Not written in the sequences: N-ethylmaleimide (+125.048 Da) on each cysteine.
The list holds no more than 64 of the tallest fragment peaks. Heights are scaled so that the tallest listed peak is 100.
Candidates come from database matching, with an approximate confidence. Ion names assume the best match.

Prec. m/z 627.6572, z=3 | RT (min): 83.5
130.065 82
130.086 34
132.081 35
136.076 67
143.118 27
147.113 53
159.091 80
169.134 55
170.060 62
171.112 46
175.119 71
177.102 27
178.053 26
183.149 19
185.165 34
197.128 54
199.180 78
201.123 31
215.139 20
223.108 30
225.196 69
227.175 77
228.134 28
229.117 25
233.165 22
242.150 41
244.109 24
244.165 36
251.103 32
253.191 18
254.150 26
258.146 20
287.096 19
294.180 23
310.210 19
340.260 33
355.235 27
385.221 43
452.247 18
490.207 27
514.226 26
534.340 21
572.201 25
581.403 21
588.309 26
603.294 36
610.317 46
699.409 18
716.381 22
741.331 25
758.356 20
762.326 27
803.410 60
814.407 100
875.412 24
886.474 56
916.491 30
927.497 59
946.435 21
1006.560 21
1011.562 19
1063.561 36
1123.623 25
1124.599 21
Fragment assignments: 147.113 y1 | 452.247 y4 | 610.317 y6 | 814.407 y8 | 927.497 y9 | 1123.623 y11 | 228.134 b2 | 514.226 b5 | 758.356 b7 | 1124.599 b11 | 130.086 y1-NH3 | 741.331 b7-NH3
Suggested sequence: LNDGNLMPVLGFGTFASK
Posterior probability: 0.99
Next best: n/a
PTMs: none; Theoretical neutral mass: 1879.9502 Da; Share of listed intensity explained: 19%; Backbone bonds with an ion: 9 of 17

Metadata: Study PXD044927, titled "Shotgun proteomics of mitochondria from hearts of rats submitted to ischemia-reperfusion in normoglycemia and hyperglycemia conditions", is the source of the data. Sample origin: Rattus norvegicus. Recorded for this sample: material: cardiac mitochondria; treatment: ex vivo ischemia-reperfusion; medium: hyperglycemic Krebs-Henseleit buffer. Peptides were produced with trypsin as the protease. The data come from Q Exactive HF.